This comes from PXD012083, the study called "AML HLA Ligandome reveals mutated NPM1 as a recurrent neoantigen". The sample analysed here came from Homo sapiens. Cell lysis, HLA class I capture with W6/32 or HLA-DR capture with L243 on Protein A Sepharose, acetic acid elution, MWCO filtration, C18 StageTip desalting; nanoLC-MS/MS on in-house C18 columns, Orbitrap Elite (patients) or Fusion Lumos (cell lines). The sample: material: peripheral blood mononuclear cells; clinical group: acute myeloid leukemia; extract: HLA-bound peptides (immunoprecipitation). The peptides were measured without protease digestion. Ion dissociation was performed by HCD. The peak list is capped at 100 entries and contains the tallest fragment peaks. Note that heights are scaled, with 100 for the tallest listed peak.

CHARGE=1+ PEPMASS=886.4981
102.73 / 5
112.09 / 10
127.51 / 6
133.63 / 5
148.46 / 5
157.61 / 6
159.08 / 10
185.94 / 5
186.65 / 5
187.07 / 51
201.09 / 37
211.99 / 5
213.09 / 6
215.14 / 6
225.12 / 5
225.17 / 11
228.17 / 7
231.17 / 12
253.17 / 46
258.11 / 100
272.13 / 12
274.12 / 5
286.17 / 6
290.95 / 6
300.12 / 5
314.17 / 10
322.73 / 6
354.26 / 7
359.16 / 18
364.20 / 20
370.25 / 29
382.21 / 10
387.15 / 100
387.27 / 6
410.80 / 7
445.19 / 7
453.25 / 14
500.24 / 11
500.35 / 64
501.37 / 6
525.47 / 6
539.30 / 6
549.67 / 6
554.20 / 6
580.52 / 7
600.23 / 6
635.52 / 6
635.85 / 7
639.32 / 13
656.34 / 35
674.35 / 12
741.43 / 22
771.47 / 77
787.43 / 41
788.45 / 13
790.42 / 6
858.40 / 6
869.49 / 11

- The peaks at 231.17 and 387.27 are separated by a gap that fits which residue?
  Gap: 156.10 | Match: arginine (R) | Residue mass: 156.10

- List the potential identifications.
  1) DAAEIRLV, probability 99%

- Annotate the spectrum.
  R-NH3 immonium (112.09) | a2 (159.08) | b2 (187.07) | internal AE (201.09) | y2 (231.17) | b3 (258.11) | internal AAE (272.13) | internal AEI (314.17) | a4 (359.16) | b4 (387.15) | y3 (387.27) | b5 (500.24) | y4 (500.35) | b6-NH3 (639.32) | b6 (656.34) | y7 (771.47) | precursor-NH3 (869.49)

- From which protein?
  Nucleolin (NCL, P19338), residues 415 to 422.

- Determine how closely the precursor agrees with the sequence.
  Referenced to the computed m/z of 886.4993, the error is -1.3 ppm.

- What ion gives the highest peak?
  For m/z 387.15, the assignment is b4: the first 4 residues (DAAE), charge 1+.

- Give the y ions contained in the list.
  y2, y3, y4 and y7.